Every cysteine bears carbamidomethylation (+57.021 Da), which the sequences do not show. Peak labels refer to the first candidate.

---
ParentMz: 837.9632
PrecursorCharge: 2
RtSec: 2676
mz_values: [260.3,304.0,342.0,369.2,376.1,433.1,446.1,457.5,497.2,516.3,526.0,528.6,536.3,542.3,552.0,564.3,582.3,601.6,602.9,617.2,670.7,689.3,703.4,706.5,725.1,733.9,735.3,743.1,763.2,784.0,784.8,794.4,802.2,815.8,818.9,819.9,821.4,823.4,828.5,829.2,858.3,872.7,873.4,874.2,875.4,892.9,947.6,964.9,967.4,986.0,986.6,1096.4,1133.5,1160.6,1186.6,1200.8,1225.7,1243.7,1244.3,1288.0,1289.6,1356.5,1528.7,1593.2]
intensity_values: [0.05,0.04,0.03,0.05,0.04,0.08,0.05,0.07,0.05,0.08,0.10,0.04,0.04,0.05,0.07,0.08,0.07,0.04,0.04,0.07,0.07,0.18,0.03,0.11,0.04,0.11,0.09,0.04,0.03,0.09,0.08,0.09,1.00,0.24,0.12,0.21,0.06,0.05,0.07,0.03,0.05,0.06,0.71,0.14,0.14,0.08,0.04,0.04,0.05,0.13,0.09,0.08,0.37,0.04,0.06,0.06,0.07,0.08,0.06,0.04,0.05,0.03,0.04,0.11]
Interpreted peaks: 542.3 = b5 | 689.3 = b6 | 802.2 = b7 | 873.4 = y9 | 874.2 = y9 13C | 986.6 = y10 | 1133.5 = y11 | 1528.7 = b15
Likeliest peptide: TAQQLFIPMTIGGGIK (fairly confident, 90%)
Modified residues: none | Calculated monoisotopic mass: 1673.9175 Da | Explained intensity: 40% | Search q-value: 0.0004 | Protein: Imidazole glycerol phosphate synthase subunit HisF (hisF, A0A2T5IDB3)

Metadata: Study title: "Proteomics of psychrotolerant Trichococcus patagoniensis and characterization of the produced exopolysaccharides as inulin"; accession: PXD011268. The sample originates from Trichococcus patagoniensis. The sample: strain: DSM 18806T; material: cells; treatment: growth at 30 °C; extract: French press lysate, in-gel tryptic digest; fraction: gel slice c. Proteins were digested with trypsin. These are CID spectra acquired on LTQ Orbitrap. Fragments were measured at unit resolution, so match them within 0.5 m/z.